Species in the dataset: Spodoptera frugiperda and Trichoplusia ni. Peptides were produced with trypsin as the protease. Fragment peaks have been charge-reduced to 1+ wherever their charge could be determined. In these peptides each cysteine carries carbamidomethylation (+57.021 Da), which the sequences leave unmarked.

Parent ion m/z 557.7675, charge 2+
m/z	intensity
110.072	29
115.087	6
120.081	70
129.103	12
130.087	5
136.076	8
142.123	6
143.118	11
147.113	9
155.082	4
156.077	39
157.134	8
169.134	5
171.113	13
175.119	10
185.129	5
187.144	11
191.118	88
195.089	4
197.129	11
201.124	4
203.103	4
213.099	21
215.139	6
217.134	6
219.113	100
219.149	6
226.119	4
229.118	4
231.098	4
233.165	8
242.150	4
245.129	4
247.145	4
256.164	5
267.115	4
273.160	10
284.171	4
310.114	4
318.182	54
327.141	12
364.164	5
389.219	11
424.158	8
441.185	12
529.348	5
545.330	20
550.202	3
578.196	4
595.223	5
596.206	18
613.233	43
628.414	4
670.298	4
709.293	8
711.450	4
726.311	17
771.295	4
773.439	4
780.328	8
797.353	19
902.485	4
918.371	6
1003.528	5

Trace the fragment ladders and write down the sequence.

The neutral mass is 1113.520 Da for the 2+ precursor at m/z 557.7675.

Here is the y series, read from the C-terminus and starting from water plus a proton (19.018):
y1 156.077: +137.059 = H
y2 213.099: +57.022 = G
y3 327.141: +114.042 = N
y4 441.185: +114.044 = N
y6 613.233: +172.048 = a gap consistent with D + G
y7 726.311: +113.078 = L/I
y8 797.353: +71.042 = A
Whole peptide (MH+) minus the last y ion: 317.17 = residues left unassigned

From the N-terminus, the b series, with one proton (1.007) as its origin:
b2 219.113: +218.106 = a gap consistent with A + F
b3 318.182: +99.069 = V
b4 389.219: +71.037 = A

So far the sequence reads {218.106}VAL{172.048}NNGH, with masses in place of the unread parts. Read L as L or I.

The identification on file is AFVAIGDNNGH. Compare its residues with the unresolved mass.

The gap of 218.106 is AF, calculated 218.106.
The gap of 172.048 is GD, calculated 172.048.
The peptide's calculated mass is 1113.520 Da.

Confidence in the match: 99%
Labelled peaks: 156.077 -> y1, 213.099 -> y2, 327.141 -> y3, 441.185 -> y4, 613.233 -> y6, 726.311 -> y7, 797.353 -> y8, 219.113 -> b2, 318.182 -> b3, 389.219 -> b4, 195.089 -> y2-H2O, 310.114 -> y3-NH3, 424.158 -> y4-NH3, 595.223 -> y6-H2O, 596.206 -> y6-NH3, 709.293 -> y7-NH3, 780.328 -> y8-NH3, 191.118 -> a2, 143.118 -> internal-VA-CO, 157.134 -> internal-AI-CO, 171.113 -> internal-VA, 185.129 -> internal-AI, 219.149 -> internal-FV-CO, 242.150 -> internal-AIG, 247.145 -> internal-FV, 110.072 -> imm. H, 120.081 -> imm. F